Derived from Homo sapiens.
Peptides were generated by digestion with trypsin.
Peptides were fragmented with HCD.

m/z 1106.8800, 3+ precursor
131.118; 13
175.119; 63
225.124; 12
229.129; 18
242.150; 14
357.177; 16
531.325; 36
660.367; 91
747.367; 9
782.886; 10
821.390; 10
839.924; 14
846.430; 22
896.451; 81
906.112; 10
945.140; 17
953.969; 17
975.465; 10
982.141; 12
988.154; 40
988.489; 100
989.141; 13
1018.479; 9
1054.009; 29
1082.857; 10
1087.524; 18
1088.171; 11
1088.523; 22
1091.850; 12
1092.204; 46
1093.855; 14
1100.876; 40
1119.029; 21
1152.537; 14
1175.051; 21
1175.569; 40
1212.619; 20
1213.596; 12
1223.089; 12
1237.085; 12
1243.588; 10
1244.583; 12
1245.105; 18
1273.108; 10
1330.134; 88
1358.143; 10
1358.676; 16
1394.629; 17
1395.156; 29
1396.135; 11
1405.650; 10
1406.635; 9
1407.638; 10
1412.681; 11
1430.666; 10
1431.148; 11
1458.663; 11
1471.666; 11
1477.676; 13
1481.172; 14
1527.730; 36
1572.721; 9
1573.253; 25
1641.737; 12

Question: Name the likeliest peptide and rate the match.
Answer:
* LQDETNLRLEAEN[Deamidated]NLAAYRQEADEATLAR: 0.99

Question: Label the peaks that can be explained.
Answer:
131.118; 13 [n/a]
175.119; 63 [y1]
225.124; 12 [b2-17]
229.129; 18 [y2-17]
242.150; 14 [b2]
357.177; 16 [b3]
531.325; 36 [y5]
660.367; 91 [y6]
747.367; 9 [y13^2+]
782.886; 10 [y14^2+]
821.390; 10 [b14^2+]
839.924; 14 [n/a]
846.430; 22 [y8]
896.451; 81 [y16^2+]
906.112; 10 [n/a]
945.140; 17 [n/a]
953.969; 17 [y17^2+]
975.465; 10 [y9]
982.141; 12 [n/a]
988.154; 40 [y26^3+]
988.489; 100 [y26^3+ isotope]
989.141; 13 [n/a]
1018.479; 9 [y18^2+]
1054.009; 29 [y19^2+]
1082.857; 10 [n/a]
1087.524; 18 [n/a]
1088.171; 11 [n/a]
1088.523; 22 [n/a]
1091.850; 12 [n/a]
1092.204; 46 [n/a]
1093.855; 14 [n/a]
1100.876; 40 [p-18^3+]
1119.029; 21 [n/a]
1152.537; 14 [n/a]
1175.051; 21 [y21^2+]
1175.569; 40 [n/a]
1212.619; 20 [b10]
1213.596; 12 [n/a]
1223.089; 12 [n/a]
1237.085; 12 [b21^2+]
1243.588; 10 [n/a]
1244.583; 12 [n/a]
1245.105; 18 [n/a]
1273.108; 10 [n/a]
1330.134; 88 [b23^2+]
1358.143; 10 [n/a]
1358.676; 16 [n/a]
1394.629; 17 [n/a]
1395.156; 29 [n/a]
1396.135; 11 [n/a]
1405.650; 10 [y12-17]
1406.635; 9 [n/a]
1407.638; 10 [n/a]
1412.681; 11 [b12]
1430.666; 10 [n/a]
1431.148; 11 [n/a]
1458.663; 11 [n/a]
1471.666; 11 [n/a]
1477.676; 13 [n/a]
1481.172; 14 [n/a]
1527.730; 36 [b13]
1572.721; 9 [n/a]
1573.253; 25 [n/a]
1641.737; 12 [n/a]